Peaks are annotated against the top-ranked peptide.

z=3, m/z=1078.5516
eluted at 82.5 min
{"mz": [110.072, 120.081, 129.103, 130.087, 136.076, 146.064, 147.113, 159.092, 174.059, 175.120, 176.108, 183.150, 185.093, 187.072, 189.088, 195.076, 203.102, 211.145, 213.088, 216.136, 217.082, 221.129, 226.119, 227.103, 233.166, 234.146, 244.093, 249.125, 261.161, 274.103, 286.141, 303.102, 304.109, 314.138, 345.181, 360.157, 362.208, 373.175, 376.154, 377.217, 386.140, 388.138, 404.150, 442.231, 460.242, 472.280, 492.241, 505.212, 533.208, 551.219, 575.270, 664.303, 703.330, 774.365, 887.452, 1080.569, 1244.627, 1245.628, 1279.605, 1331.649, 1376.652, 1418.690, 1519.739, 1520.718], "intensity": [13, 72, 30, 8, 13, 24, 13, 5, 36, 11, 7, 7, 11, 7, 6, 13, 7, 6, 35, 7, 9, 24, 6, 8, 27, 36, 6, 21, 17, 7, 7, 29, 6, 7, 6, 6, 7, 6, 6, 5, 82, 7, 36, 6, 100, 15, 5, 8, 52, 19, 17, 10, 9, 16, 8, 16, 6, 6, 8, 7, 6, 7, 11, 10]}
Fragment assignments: F immonium at 120.08 | Y immonium at 136.08 | y1 at 175.12 | y3 at 377.22 | y4 at 492.24 | y10 at 1244.63 | y10 iso1 at 1245.63 | y11 at 1331.65 | y12 at 1418.69 | y13 at 1519.74
Peptide call: LKPQVVVTGMAQFESVTSSSFEYLLDTTR (confidence 90%)
Mods: none
Formula: C144H229N35O47S
Monoisotopic mass: 3232.6326 Da
Error: +0.1 ppm
Backbone bonds with an ion: 7 of 28
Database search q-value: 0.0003
Measured neutral mass: 3232.633 Da

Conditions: Cleaved with trypsin. Fragmentation type: HCD.